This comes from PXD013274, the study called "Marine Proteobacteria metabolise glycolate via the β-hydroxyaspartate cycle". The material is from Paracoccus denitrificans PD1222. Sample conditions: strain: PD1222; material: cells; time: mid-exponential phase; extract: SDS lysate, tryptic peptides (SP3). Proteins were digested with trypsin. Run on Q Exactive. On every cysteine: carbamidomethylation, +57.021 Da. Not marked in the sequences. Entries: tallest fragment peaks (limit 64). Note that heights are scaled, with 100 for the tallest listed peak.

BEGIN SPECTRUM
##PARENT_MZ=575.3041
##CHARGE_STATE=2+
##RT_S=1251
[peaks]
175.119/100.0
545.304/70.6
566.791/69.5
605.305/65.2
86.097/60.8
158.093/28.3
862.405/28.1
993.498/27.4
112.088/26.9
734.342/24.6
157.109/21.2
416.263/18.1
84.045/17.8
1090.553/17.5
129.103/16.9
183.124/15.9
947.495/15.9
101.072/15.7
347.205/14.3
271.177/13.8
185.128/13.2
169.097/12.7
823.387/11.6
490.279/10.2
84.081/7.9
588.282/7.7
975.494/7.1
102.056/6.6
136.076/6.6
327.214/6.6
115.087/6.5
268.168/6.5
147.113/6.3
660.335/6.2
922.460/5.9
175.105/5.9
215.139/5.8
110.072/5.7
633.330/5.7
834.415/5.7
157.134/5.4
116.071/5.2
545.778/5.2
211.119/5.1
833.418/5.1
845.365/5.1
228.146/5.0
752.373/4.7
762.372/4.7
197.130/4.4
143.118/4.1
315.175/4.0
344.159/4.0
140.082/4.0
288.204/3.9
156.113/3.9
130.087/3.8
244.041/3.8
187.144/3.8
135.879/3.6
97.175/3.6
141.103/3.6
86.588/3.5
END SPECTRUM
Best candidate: RAVYDEQLR - 99%
Molecular formula: C49H80N16O16
Monoisotopic mass: 1148.5938 Da
Error: -0.2 ppm
Share of listed intensity explained: 75%
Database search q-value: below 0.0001
Protein match: DegT/DnrJ/EryC1/StrS aminotransferase (Pden_3557, A1B7Y3)
Protein positions: 271-279
Taxon: Paracoccus denitrificans
Precursor neutral mass: 1148.594 Da
Order not shown by the fragments: none
Marked peaks: 175.119 = y1 +R, 288.204 = y2 +L, 416.263 = y3 +Q, 545.304 = y4 +E, 660.335 = y5 +D, 823.387 = y6 +Y, 922.460 = y7 +V, 993.498 = y8 +A, 228.146 = b2 +RA, 327.214 = b3 +V, 490.279 = b4 +Y, 605.305 = b5 +D, 734.342 = b6 +E, 862.405 = b7 +Q, 975.494 = b8 +L, 157.109 = y1-18, 158.093 = y1-17, 271.177 = y2-17, 211.119 = b2-17, 588.282 = b5-17, 834.415 = a7, 947.495 = a8, 566.791 = p-17^2+, 84.045 = imm(E-18), 86.097 = imm(L/I), 101.072 = imm(Q), 102.056 = imm(E), 112.088 = imm(R-17), 136.076 = imm(Y)